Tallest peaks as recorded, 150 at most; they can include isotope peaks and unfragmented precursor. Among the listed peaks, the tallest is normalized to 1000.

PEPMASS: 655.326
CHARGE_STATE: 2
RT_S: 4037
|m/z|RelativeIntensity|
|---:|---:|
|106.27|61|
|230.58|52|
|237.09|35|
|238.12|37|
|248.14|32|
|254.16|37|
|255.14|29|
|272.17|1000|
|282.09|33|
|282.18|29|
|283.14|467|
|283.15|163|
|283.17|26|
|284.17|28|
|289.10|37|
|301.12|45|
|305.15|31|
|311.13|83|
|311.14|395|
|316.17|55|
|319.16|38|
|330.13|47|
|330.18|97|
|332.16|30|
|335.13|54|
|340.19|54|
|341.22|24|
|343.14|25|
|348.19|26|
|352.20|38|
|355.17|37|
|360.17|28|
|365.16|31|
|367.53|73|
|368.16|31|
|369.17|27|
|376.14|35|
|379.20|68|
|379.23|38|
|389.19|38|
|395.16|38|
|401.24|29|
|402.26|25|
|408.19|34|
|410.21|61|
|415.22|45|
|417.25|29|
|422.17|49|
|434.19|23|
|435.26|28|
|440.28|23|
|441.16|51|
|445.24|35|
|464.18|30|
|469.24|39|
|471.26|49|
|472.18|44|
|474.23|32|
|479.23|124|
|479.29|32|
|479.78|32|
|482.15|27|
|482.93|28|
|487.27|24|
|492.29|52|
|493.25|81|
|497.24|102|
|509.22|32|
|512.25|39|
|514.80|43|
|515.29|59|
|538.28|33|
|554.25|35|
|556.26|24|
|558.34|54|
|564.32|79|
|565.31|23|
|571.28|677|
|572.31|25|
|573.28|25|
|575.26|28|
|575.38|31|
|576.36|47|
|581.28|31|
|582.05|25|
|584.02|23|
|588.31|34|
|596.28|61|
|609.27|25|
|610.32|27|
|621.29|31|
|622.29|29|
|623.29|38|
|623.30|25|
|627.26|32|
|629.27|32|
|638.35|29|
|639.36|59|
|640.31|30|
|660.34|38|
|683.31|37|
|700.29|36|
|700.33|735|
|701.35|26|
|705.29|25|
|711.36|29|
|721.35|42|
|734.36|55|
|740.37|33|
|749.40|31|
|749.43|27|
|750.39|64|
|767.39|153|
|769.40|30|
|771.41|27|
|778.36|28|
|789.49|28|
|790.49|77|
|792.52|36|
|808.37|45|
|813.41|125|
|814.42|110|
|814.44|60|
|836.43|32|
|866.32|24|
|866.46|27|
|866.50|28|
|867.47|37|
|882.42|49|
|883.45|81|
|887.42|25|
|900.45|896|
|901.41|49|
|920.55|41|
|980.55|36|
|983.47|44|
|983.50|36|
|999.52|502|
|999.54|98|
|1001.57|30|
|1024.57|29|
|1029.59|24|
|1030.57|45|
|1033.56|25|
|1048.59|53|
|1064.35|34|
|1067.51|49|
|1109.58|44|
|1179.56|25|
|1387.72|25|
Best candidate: FYVSLEPSDPR
Match confidence: almost certain, 99%
Molecular formula: C60H88N14O19; Explained intensity: 52%; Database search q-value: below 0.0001; Organism: Schizosaccharomyces pombe; Measured neutral mass: 1308.637 Da
Interpreted peaks: 272.17 is y2, 474.23 is y4, 571.28 is y5, 700.33 is y6, 813.41 is y7, 900.45 is y8, 999.52 is y9, 311.14 is b2, 410.21 is b3, 497.24 is b4, 610.32 is b5, 836.43 is b7, 254.16 is y2-H2O, 255.14 is y2-NH3, 554.25 is y5-NH3, 683.31 is y6-NH3, 882.42 is y8-H2O, 573.28 is y10-NH3++, 479.23 is b4-H2O, 721.35 is b6-H2O, 283.14 is a2, 469.24 is a4, 814.42 is y7 M+1

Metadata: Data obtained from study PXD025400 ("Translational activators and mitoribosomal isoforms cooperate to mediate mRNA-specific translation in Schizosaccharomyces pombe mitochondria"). Organism of origin: Schizosaccharomyces pombe 927. Recorded for this sample: material: mitochondria; extract: anti-cMyc immunoprecipitate. Enzymatic digestion was performed using trypsin. Instrument for these spectra: timsTOF Pro.